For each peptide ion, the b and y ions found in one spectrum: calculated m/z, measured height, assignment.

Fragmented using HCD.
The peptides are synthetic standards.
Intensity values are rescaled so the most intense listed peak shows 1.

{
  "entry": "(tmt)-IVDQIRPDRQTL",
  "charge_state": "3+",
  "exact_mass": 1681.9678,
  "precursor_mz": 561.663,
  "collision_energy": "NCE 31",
  "mz_array": [132.10,233.15,343.25,442.32,477.80,517.31,557.35,563.82,583.84,661.89,670.87,685.41,729.39],
  "intensity_array": [0.04,0.04,0.04,0.04,0.08,0.17,0.62,1.00,0.21,0.04,0.04,0.12,0.17],
  "label": ["y1","y2","b1","b2","b6++","y4","b3","y9++","b8++","b9++","y11++","b4","y6"]
}

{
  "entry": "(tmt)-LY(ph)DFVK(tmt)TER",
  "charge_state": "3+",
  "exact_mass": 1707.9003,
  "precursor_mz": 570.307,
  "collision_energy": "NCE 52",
  "mz_array": [175.12,304.16,343.25,381.74,405.21,504.81,586.28,701.31,762.47,848.38,861.54,947.45,1008.60],
  "intensity_array": [1.00,0.12,0.36,0.02,0.11,0.06,0.12,0.48,0.01,0.09,0.01,0.02,0.01],
  "label": ["y1","y2","b1","y4++","y3","y6++","b2","b3","y4","b4","y5","b5","y6"]
}

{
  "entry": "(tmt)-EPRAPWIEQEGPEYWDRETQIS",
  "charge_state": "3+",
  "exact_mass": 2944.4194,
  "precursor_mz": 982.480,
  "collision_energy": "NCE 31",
  "mz_array": [219.13,306.69,342.21,359.21,483.77,540.31,604.83,668.86,712.33,733.38,761.90,810.42,848.41,874.94,956.48,1034.49,1049.52,1107.03,1197.55,1294.11,1364.15,1423.65,1480.67],
  "intensity_array": [0.04,0.07,0.06,0.37,0.07,0.12,0.37,0.26,0.04,1.00,0.26,0.06,0.21,0.35,0.20,0.12,0.07,0.23,0.10,0.10,0.05,0.07,0.10],
  "label": ["y2","b3++","b4++","b1","b6++","b7++","b8++","b9++","y11++","y6","b11++","b12++","y7","b13++","b14++","y8","b15++","b16++","y9","y21++","b20++","y11","y12"]
}

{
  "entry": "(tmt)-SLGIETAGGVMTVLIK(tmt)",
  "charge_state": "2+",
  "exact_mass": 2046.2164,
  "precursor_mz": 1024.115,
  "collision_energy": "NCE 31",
  "mz_array": [317.20,376.28,430.29,487.31,489.36,600.39,602.44,729.43,802.56,830.48,901.52,933.60,958.54,1032.67,1089.69,1114.63,1146.71,1217.75,1245.67,1318.80,1346.72,1445.79,1447.84,1558.87,1617.94,1671.96,1731.03],
  "intensity_array": [0.32,1.00,0.27,0.29,0.46,0.44,0.53,0.49,0.17,0.28,0.28,0.24,0.13,0.07,0.11,0.21,0.25,0.14,0.09,0.15,0.07,0.06,0.08,0.09,0.05,0.03,0.02],
  "label": ["b1","y1","b2","b3","y2","b4","y3","b5","y5","b6","b7","y6","b8","y7","y8","b10","y9","y10","b11","y11","b12","b13","y12","b14","y14","b15","y15"]
}

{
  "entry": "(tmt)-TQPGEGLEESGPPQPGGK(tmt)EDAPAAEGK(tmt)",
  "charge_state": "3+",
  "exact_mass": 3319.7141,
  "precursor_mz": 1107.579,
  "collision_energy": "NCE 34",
  "mz_array": [331.22,376.28,433.30,459.28,556.33,562.34,613.35,633.38,704.41,737.42,742.39,765.93,794.44,799.41,801.47,842.97,872.50,907.00,912.50,955.52,987.53,1004.05,1032.56,1041.54,1076.08,1116.57,1140.60,1167.60,1170.58,1205.12,1225.12,1257.62,1260.63,1290.17,1314.64,1344.68,1380.20,1383.20,1411.69,1431.73,1444.72,1473.83,1495.76,1508.74,1530.85,1587.87,1636.80,1684.93,1790.88,1812.99,1847.90,1910.04],
  "intensity_array": [0.36,0.12,0.45,0.87,0.03,0.16,0.07,0.16,0.06,0.04,0.32,0.09,0.03,0.20,0.60,1.00,0.83,0.02,0.22,0.13,0.17,0.40,0.17,0.24,0.12,0.14,0.06,0.05,0.23,0.05,0.31,0.22,0.07,0.07,0.48,0.03,0.02,0.02,0.04,0.18,0.03,0.04,0.01,0.02,0.09,0.05,0.21,0.33,0.02,0.01,0.01,0.06],
  "label": ["b1","y1","y2","b2","b3","y3","b4","y4","y5","y10++","b5","y11++","y12++","b6","y6","y13++","y7","y14++","b7","y15++","y8","y16++","y17++","b8","y18++","y9","y19++","b19++","b9","y20++","b20++","b10","b21++","y22++","b11","b23++","b24++","y24++","b12","y25++","b25++","y10","y26++","b13","y11","y12","b14","y13","b16","y14","b17","y15"]
}

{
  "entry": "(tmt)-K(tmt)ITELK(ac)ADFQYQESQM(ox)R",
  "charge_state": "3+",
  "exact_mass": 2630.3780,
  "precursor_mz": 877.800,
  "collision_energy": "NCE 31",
  "mz_array": [175.12,294.22,322.15,350.76,401.28,450.21,465.80,522.35,537.24,587.43,607.40,642.92,666.29,700.43,773.97,794.35,801.56,838.00,919.53,930.60,957.41,983.56,1043.69,1048.08,1085.47,1091.59,1213.79,1232.54,1284.83,1347.56,1399.86,1418.60],
  "intensity_array": [0.07,0.03,0.02,0.07,0.09,0.02,0.33,0.23,0.08,0.05,0.70,0.42,0.07,1.00,0.19,0.09,0.03,0.29,0.06,0.09,0.12,0.06,0.11,0.04,0.06,0.02,0.06,0.07,0.04,0.04,0.05,0.03],
  "label": ["y1","b1++","y2","b2++","b3++","y3","b4++","b5++","y4","b1","b6++","b7++","y5","b8++","b9++","y6","b3","b10++","b11++","b4","y7","b12++","b5","b13++","y8","b14++","b6","y9","b7","y10","b8","y11"]
}

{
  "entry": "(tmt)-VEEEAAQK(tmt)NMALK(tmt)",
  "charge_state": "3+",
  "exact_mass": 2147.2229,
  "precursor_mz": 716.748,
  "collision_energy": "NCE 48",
  "mz_array": [329.24,376.28,458.28,489.36,560.40,587.32,672.38,691.44,716.37,729.40,787.40,805.48,830.44,858.44,986.50],
  "intensity_array": [0.86,1.00,0.76,0.40,0.27,0.63,0.06,0.09,0.94,0.10,0.60,0.17,0.14,0.36,0.16],
  "label": ["b1","y1","b2","y2","y3","b3","b8++","y4","b4","b9++","b5","y5","b11++","b6","b7"]
}